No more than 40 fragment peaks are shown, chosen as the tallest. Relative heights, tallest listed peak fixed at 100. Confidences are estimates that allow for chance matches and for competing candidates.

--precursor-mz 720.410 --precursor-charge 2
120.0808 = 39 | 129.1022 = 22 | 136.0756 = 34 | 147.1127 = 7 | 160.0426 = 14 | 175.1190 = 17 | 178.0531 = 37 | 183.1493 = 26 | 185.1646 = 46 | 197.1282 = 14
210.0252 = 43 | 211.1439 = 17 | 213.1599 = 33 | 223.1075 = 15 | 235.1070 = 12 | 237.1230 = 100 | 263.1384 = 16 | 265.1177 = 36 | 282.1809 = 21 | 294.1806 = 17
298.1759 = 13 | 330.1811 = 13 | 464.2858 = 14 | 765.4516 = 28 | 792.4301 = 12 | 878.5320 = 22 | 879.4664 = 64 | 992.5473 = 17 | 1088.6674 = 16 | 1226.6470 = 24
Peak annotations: 147.1127 [y1 +K] | 294.1806 [y2 +F] | 464.2858 [y4 +GI] | 765.4516 [y7 +STI] | 878.5320 [y8 +L] | 1088.6674 [y10 +PL] | 265.1177 [b2 +TY] | 129.1022 [y1-H2O] | 237.1230 [a2] | 298.1759 [internal SPL] | 120.0808 [imm F] | 136.0756 [imm Y]
Possible identities:
1. TYSPLLSTIGIFK, almost certain
PTMs: none
Molecular formula: C69H110N14O19
Matched intensity: 44%
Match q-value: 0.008
Neutral mass: 1438.805 Da

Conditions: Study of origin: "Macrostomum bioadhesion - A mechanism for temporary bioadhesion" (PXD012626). The sample was sourced from Macrostomum lignano. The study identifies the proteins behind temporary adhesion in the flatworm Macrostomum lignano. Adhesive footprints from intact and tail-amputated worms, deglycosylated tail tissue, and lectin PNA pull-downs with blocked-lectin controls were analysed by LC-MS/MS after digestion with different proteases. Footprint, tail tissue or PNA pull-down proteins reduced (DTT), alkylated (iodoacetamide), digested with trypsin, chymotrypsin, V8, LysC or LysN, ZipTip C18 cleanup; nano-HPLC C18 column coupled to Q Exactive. Recorded for this sample: strain: DV1; material: adhesive footprints. Enzyme used for proteolysis: trypsin. Spectra were acquired by HCD fragmentation; the instrument was Q Exactive.